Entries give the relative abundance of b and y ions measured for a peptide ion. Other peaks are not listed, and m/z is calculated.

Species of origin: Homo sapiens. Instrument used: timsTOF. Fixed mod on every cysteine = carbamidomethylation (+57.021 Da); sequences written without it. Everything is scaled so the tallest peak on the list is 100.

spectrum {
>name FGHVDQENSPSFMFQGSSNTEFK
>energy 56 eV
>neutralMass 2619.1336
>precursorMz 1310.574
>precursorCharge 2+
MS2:
556.251 37 = b5
684.310 65 = b6
725.346 61 = y6
813.353 37 = b7
869.400 75 = y8
927.396 100 = b8
1014.428 57 = b9
1422.636 35 = y12
}

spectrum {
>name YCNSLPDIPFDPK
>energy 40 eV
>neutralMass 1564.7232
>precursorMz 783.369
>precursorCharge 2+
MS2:
324.101 24 = b2
359.193 35 = y3
438.144 30 = b3
525.176 26 = b4
603.314 100 = y5
638.260 9 = b5
716.398 43 = y6
831.425 17 = y7
928.477 54 = y8
1041.562 19 = y9
1128.594 8 = y10
1242.636 17 = y11
}

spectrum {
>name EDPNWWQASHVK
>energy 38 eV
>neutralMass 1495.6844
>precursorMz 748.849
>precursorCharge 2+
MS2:
342.130 15 = b3
383.240 72 = y3
456.173 31 = b4
470.272 71 = y4
541.309 39 = y5
642.252 42 = b5
669.368 62 = y6
828.331 27 = b6
855.447 100 = y7
1041.526 98 = y8
1155.569 56 = y9
1252.622 27 = y10
}